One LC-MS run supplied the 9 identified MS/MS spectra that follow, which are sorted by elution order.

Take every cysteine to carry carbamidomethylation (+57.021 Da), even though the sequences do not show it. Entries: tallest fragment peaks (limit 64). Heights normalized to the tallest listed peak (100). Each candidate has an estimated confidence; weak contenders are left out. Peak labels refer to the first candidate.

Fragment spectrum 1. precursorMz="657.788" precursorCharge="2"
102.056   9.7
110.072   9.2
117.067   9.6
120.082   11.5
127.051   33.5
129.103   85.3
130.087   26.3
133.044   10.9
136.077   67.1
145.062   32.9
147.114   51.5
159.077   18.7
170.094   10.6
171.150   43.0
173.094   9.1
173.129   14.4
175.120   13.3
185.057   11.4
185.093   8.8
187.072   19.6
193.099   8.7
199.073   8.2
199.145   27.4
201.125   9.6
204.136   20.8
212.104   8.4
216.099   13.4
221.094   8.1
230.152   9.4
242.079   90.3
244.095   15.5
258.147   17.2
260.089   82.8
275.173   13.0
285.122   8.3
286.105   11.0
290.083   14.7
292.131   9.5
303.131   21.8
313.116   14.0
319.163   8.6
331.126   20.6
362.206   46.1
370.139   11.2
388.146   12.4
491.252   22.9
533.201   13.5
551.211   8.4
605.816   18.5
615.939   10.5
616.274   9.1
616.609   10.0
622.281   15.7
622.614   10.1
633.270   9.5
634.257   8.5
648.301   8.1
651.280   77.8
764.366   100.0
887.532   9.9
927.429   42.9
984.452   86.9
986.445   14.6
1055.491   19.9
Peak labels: 102.056: immonium E, 117.067: a2, 127.051: b2-H2O, 129.103: y1-H2O, 130.087: y1-NH3, 133.044: immonium C(cam), 136.077: immonium Y, 145.062: b2, 147.114: y1, 159.077: int(DA-CO), 187.072: int(DA), 193.099: int(GY-CO), 216.099: int(SQ), 221.094: int(GY), 242.079: b3-H2O, 244.095: int(DAG), 258.147: y2-NH3, 260.089: b3, 275.173: y2, 290.083: int(CE), 292.131: int(AGY), 303.131: a4, 313.116: b4-H2O, 331.126: b4, 362.206: y3, 370.139: b5-H2O, 388.146: b5, 491.252: y4, 533.201: b6-H2O, 551.211: b6, 633.270: y5-H2O, 634.257: y5-NH3, 651.280: y5, 764.366: y6, 927.429: y7, 984.452: y8, 1055.491: y9
Best match: GSDAGYLCESQK
Certainty: almost certain
Chemical formula: C53H83N15O22S

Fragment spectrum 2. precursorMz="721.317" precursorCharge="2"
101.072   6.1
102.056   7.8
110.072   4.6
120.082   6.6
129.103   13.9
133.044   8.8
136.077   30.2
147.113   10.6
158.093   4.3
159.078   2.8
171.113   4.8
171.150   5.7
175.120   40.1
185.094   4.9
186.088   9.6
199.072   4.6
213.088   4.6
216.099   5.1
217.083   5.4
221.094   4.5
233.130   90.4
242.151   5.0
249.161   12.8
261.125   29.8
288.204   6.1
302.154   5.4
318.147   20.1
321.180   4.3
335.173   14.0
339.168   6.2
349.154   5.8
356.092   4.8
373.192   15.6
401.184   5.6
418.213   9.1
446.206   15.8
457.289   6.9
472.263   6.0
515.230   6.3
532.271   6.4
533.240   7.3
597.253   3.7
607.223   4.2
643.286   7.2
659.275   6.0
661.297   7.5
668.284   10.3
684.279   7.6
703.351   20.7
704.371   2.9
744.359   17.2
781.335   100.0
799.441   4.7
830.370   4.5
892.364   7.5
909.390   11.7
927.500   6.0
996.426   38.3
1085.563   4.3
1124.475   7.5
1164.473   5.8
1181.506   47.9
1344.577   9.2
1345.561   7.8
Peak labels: 101.072: immonium Q, 120.082: immonium F, 133.044: immonium C(cam), 136.077: immonium Y, 158.093: y1-NH3, 175.120: y1, 185.094: int(PS), 186.088: int(GQ), 216.099: int(QS), 221.094: int(YG), 233.130: a2, 261.125: b2, 318.147: b3, 349.154: int(YGQ), 401.184: int(GQSQ), 418.213: a4, 446.206: b4, 515.230: b5-H2O, 533.240: b5, 597.253: y4, 607.223: int(PSCFD), 643.286: b6-H2O, 661.297: b6, 684.279: y5, 781.335: y6, 892.364: y7-NH3, 909.390: y7, 996.426: y8, 1164.473: y10-NH3, 1181.506: y10, 1344.577: y11
Best match: PYGQSQPSCFDR
Certainty: almost certain
Chemical formula: C61H88N18O21S

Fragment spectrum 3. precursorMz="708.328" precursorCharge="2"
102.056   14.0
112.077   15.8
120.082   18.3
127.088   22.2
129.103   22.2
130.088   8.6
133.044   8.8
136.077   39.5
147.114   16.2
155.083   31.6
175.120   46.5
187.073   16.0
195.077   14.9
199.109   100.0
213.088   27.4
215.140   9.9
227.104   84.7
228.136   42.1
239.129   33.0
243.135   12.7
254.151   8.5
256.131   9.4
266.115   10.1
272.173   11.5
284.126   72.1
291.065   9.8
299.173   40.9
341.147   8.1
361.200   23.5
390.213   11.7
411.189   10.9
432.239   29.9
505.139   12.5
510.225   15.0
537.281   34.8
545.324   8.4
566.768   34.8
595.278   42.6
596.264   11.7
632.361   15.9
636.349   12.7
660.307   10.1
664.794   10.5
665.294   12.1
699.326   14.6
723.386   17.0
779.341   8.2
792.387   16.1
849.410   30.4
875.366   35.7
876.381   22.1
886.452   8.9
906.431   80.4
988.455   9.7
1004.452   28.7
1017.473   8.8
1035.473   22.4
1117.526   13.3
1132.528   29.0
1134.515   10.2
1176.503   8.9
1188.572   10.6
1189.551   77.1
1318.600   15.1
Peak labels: 102.056: immonium E, 127.088: int(GP-CO), 133.044: immonium C(cam), 155.083: int(GP), 175.120: y1, 187.073: int(EG), 199.109: a2, 227.104: b2, 256.131: a3, 266.115: b3-H2O, 284.126: b3, 341.147: int(GPEG), 361.200: y2, 432.239: y3, 510.225: b5, 545.324: y4, 566.768: y10++, 595.278: y11++, 632.361: y5, 699.326: parent-H2O++, 792.387: y6, 849.410: y7, 906.431: y8, 1017.473: y9-H2O, 1035.473: y9, 1132.528: y10, 1189.551: y11, 1318.600: y12
Best match: PEGPEGGCSLAWR
Certainty: almost certain
Chemical formula: C60H90N18O20S

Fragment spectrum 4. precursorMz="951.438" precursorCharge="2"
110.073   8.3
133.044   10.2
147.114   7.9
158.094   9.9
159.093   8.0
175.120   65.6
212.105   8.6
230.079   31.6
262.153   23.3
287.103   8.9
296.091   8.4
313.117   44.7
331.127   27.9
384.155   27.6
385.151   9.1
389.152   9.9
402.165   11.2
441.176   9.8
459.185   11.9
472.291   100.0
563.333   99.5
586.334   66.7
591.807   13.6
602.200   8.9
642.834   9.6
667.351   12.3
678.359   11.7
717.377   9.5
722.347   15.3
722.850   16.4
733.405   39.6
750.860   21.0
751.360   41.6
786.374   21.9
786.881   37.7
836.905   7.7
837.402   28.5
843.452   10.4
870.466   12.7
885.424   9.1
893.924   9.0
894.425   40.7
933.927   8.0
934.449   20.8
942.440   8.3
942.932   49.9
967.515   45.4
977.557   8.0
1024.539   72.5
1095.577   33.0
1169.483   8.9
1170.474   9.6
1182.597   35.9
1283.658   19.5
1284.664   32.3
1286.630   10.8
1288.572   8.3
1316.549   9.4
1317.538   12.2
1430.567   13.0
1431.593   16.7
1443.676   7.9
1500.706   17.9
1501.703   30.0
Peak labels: 110.073: immonium H, 133.044: immonium C(cam), 158.094: y1-NH3, 175.120: y1, 212.105: int(NP), 230.079: b2, 262.153: y2, 313.117: b3-H2O, 331.127: b3, 384.155: b4-H2O, 402.165: b4, 441.176: b5-H2O, 459.185: b5, 472.291: y4, 586.334: y5, 591.807: y11++, 722.347: y13++, 722.850: y13++ isotope, 733.405: y6, 750.860: y14++, 786.374: y15++, 786.881: y15++ isotope, 836.905: y16++, 870.466: y7, 893.924: y17++, 942.440: parent-H2O++, 942.932: parent-NH3++, 967.515: y8, 1024.539: y9, 1095.577: y10, 1169.483: b12, 1182.597: y11, 1283.658: y12, 1316.549: b13, 1430.567: b14, 1443.676: y13, 1500.706: y14, 1501.703: y14 isotope
Best match: DNTAGCTSAGPHFNPLSR
Certainty: almost certain
Chemical formula: C78H120N26O28S

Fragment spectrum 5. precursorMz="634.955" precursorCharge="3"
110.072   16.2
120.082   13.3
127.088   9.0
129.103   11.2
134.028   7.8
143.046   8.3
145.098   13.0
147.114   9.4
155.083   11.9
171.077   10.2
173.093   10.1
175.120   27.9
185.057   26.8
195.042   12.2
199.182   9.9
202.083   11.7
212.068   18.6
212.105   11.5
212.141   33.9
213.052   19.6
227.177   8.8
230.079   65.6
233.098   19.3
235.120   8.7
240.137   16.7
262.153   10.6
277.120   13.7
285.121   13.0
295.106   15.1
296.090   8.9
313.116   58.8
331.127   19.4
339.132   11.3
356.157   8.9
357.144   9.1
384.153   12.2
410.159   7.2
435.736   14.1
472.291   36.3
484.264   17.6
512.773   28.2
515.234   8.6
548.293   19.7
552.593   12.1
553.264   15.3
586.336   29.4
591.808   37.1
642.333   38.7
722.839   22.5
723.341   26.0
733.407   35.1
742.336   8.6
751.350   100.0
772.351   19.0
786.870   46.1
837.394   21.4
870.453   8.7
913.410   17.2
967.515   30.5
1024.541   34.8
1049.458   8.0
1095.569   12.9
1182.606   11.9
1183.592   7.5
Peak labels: 110.072: immonium H, 120.082: immonium F, 127.088: int(GP-CO), 145.098: int(TA-CO), 155.083: int(GP), 173.093: int(TA), 175.120: y1, 202.083: a2, 212.068: b2-H2O, 212.105: int(NP), 213.052: b2-NH3, 230.079: b2, 235.120: int(PH), 262.153: y2, 313.116: b3-H2O, 331.127: b3, 384.153: b4-H2O, 435.736: y7++, 472.291: y4, 484.264: y8++, 512.773: y9++, 548.293: y10++, 586.336: y5, 591.808: y11++, 642.333: y12++, 733.407: y6, 967.515: y8, 1024.541: y9, 1095.569: y10, 1182.606: y11
Best match: DNTAGCTSAGPHFNPLSR with an M+1 precursor
Certainty: highly likely
Chemical formula: C78H120N26O28S

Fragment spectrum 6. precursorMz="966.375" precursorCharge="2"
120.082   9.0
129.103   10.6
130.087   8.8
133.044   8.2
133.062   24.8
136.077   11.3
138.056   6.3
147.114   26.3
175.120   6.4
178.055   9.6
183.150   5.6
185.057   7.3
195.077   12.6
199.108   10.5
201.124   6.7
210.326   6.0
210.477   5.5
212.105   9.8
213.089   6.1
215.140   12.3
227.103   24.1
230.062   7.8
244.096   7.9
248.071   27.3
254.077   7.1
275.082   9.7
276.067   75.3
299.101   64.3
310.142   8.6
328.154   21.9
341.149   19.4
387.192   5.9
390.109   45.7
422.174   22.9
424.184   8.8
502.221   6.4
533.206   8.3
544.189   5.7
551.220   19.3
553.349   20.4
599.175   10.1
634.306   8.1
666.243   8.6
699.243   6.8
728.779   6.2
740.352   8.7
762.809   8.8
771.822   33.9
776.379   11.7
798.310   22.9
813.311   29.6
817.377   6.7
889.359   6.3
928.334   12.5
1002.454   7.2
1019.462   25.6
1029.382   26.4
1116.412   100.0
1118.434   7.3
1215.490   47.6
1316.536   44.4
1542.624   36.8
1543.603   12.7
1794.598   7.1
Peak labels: 120.082: immonium F, 129.103: y1-H2O, 130.087: y1-NH3, 133.044: immonium C(cam), 147.114: y1, 199.108: int(PE-CO), 201.124: int(TV), 212.105: int(NP), 227.103: int(PE), 248.071: a2, 275.082: int(CN), 276.067: b2, 310.142: int(PET-H2O), 328.154: int(PET), 341.149: int(NPE), 390.109: b3, 422.174: y3, 533.206: y4-H2O, 551.220: y4, 599.175: b5-NH3, 666.243: y5, 699.243: b6-H2O, 762.809: y13-H2O++, 771.822: y13++, 798.310: b7-H2O, 813.311: y6, 928.334: y7, 1029.382: y8, 1116.412: y9, 1215.490: y10, 1316.536: y11, 1542.624: y13
Best match: N(deam)CNPETVSTDFDECDK
Certainty: highly likely
Also possible: NCN(deam)PETVSTDFDECDK (less likely)
Chemical formula: C76H114N20O35S2

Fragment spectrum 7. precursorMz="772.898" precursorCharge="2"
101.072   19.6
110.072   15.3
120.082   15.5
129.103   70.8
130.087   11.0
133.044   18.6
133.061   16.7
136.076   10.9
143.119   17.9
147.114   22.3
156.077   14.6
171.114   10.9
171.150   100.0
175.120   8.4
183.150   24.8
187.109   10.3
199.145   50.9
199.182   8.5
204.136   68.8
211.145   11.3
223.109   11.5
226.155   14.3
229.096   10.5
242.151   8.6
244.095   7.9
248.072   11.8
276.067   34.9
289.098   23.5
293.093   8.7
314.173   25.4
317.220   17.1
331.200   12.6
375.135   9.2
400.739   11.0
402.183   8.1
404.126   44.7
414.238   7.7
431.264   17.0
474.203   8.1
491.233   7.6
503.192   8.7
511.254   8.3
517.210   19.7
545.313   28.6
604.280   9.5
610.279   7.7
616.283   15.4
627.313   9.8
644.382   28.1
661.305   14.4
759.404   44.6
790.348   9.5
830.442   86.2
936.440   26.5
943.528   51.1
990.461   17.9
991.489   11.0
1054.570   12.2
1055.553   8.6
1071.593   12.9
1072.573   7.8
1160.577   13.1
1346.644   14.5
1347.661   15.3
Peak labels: 101.072: immonium Q, 129.103: y1-H2O, 130.087: y1-NH3, 133.044: immonium C(cam), 143.119: int(IG-CO), 147.114: y1, 171.114: int(IG), 171.150: a2, 187.109: y2-NH3, 199.145: b2, 204.136: y2, 229.096: int(NN), 242.151: int(QL), 248.072: int(DC-CO), 276.067: int(DC), 289.098: int(CQ), 314.173: b3, 317.220: y3, 375.135: int(VDC), 402.183: int(CQL), 404.126: int(DCQ), 414.238: y4-NH3, 431.264: y4, 474.203: b4, 503.192: int(VDCQ), 517.210: int(DCQL), 545.313: y5, 644.382: y6, 759.404: y7, 830.442: y8, 943.528: y9, 1071.593: y10, 1346.644: y12
Best match: VVDCQLADVNNIGK
Certainty: almost certain
Chemical formula: C64H109N19O23S

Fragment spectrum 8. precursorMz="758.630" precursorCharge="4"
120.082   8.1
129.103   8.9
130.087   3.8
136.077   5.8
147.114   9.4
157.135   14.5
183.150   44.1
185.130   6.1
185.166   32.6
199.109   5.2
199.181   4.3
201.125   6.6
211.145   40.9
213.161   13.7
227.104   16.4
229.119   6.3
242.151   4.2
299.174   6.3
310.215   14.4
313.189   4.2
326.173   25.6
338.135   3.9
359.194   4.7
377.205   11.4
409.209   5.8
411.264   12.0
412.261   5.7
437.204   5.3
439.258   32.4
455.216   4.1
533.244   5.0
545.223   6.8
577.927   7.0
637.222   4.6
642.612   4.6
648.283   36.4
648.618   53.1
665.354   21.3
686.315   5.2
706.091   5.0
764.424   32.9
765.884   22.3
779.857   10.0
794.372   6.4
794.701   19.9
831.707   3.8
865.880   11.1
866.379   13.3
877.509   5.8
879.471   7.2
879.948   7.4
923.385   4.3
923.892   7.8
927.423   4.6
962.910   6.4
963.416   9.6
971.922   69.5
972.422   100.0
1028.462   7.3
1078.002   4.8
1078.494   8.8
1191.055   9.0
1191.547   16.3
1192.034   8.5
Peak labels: 129.103: y1-H2O, 130.087: y1-NH3, 136.077: immonium Y, 147.114: y1, 185.166: a2, 213.161: b2, 310.215: b3, 326.173: int(VEP), 359.194: y3-H2O, 377.205: y3, 439.258: int(PIVE), 455.216: y7-H2O++, 637.222: int(PDGDHD), 648.283: y16+++, 648.618: y16+++ isotope, 665.354: int(PIVEPE), 779.857: y12++, 794.372: y20+++, 865.880: y14++, 866.379: y14++ isotope, 877.509: b8, 923.385: y15++, 923.892: y15++ isotope, 927.423: y7, 962.910: y16-H2O++, 963.416: y16-NH3++, 971.922: y16++, 972.422: y16++ isotope, 1028.462: y17++, 1078.002: y18++, 1078.494: y18++ isotope, 1191.055: y20++, 1191.547: y20++ isotope
Best match: LVPIVEPEVIPDGDHDLEHCQYVTEK
Certainty: highly likely
Chemical formula: C134H207N33O45S

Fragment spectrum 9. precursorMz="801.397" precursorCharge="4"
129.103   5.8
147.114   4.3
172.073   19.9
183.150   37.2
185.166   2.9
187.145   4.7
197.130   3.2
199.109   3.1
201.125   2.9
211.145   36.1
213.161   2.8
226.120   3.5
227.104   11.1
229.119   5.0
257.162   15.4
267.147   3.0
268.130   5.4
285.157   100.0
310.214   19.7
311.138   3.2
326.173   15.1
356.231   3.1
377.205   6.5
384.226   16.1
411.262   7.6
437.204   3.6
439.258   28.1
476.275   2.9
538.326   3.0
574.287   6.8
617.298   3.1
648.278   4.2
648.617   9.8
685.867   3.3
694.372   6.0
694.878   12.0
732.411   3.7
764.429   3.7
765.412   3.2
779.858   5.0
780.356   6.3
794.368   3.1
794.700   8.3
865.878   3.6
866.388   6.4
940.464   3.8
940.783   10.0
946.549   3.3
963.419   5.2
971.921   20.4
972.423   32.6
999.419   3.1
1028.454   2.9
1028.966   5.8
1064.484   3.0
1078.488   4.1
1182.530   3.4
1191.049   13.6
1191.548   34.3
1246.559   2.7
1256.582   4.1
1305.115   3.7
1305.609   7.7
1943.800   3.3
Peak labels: 129.103: y1-H2O, 147.114: y1, 172.073: b2, 257.162: a3, 267.147: b3-H2O, 268.130: b3-NH3, 285.157: b3, 310.214: int(LVP), 326.173: int(VEP), 356.231: a4, 377.205: y3, 384.226: b4, 439.258: int(PIVE), 476.275: y4, 648.278: y16+++, 779.858: y12++, 780.356: y12++ isotope, 794.368: y20+++, 794.700: y20+++ isotope, 865.878: y14++, 940.464: b18-NH3++, 971.921: y16++, 972.423: y16++ isotope, 1028.454: y17++, 1064.484: y8, 1182.530: y20-NH3++, 1191.049: y20++, 1191.548: y20++ isotope, 1246.559: y21-H2O++, 1305.115: y22++, 1305.609: y22++ isotope
Best match: NGLVPIVEPEVIPDGDHDLEHCQYVTEK
Certainty: highly likely
Chemical formula: C140H216N36O48S

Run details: The sample comes from Homo sapiens. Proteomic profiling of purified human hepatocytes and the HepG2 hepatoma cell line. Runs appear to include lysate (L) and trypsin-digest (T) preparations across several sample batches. Recorded for this sample: method: Q Exactive, LC-MS/MS. Peptides were fragmented with HCD.